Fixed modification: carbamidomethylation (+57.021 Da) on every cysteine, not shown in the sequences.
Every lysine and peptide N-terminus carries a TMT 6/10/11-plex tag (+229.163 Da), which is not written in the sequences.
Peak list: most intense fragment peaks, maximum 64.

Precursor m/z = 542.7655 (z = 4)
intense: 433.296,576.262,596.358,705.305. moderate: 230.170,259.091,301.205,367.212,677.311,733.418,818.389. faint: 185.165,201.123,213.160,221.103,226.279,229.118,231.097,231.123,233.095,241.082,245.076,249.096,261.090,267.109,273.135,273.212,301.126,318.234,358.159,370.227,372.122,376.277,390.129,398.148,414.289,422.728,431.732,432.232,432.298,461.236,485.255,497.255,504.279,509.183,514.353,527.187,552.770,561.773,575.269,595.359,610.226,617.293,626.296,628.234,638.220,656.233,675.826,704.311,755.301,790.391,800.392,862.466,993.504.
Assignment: ACDELVEEMEHYGK
Confidence in the match: confident
Runners-up: -
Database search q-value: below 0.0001
Stretches of unproven order: none
Fragment annotation: int LV-CO = 185.165, int VE-CO = 201.123, int LV = 213.160, int VE = 229.118, whole tag = 230.170, int EE-CO = 231.097, int EM-CO = 233.095, int EE-H2O = 241.082, int DE = 245.076, int EH-H2O = 249.096, int EE = 259.091, int EM = 261.090, int EH = 267.109, int HY-CO = 273.135, a1 = 273.212, int HY = 301.126, b1 = 301.205, int DEL = 358.159, y4++ = 367.212, int EEM-H2O = 372.122, y1 = 376.277, int EEM = 390.129, int MEH = 398.148, y5-H2O++ = 422.728, y5++ = 431.732, y5++ 13C = 432.232, y2 = 433.296, b2 = 461.236, y6++ = 497.255, int EMEH = 527.187, y7-H2O++ = 552.770, y7++ = 561.773, b3 = 576.262, y3 = 596.358, y8-H2O++ = 617.293, y8++ = 626.296, y9++ = 675.826, a4 = 677.311, b4 = 705.305, y4 = 733.418, a5 = 790.391, b5 = 818.389, y5 = 862.466, y6 = 993.504

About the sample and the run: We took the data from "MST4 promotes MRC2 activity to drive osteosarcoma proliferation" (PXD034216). The sample is from Homo sapiens. Recorded for this sample: strain: SaOS-2; material: osteosarcoma cells; tmt mix: MST4 overexpression and empty vector control, three replicates each. For digestion, trypsin was used. The instrument was Orbitrap Fusion, and the fragmentation method was HCD.